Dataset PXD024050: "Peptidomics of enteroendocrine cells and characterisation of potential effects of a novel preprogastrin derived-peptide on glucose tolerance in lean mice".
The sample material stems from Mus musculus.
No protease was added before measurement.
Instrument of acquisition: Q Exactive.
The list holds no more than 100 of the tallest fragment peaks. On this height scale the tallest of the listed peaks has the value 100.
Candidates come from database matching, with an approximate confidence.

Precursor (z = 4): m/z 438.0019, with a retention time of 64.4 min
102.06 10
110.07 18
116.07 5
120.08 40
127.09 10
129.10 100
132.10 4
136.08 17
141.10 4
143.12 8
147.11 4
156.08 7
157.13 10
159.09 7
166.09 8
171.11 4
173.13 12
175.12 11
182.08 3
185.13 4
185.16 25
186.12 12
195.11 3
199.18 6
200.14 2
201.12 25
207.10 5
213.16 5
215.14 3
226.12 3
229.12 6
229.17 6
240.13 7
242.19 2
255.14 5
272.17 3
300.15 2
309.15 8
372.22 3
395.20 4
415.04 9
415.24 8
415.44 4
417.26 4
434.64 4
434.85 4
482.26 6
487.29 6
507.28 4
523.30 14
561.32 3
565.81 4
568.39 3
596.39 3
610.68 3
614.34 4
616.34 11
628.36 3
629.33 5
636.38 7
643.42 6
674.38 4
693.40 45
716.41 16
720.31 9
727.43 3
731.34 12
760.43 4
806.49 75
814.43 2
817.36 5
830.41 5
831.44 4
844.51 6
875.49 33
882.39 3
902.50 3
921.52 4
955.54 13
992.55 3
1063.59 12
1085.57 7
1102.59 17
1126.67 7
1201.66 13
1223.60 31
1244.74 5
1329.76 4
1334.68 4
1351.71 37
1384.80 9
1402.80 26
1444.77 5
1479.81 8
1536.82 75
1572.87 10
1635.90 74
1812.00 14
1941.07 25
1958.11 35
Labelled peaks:
- y1 +Y, 182.08
- y3 +RG, 395.20
- y4 +K, 523.30
- y5 +L, 636.38
- y6 +G, 693.40
- y7 +L, 806.49
- y8 +D, 921.52
- y9 +A, 992.55
- y10 +A, 1063.59
- y11 +C[Carbamidomethyl], 1223.60
- y12 +K, 1351.71
- y13 +K, 1479.81
- y14 +G, 1536.82
- y15 +V, 1635.90
- b2 +IV, 213.16
- y12-17, 1334.68
- a2, 185.16
- a3, 242.19
- int ADL, 300.15
- imm. Y, 136.08
ID: IVGKKC[Carbamidomethyl]AADLGLKRGY, very high, 99%
Mods: carbamidomethylation on C6
Molecular formula: C77H133N23O21S
Precursor error: +1.0 ppm
Share of listed intensity explained: 37%
Cleavages seen: 14 of 15
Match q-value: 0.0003
Source protein: Adenosine 5'-monophosphoramidase HINT1 (Hint1, P70349)
Precursor neutral mass: 1747.978 Da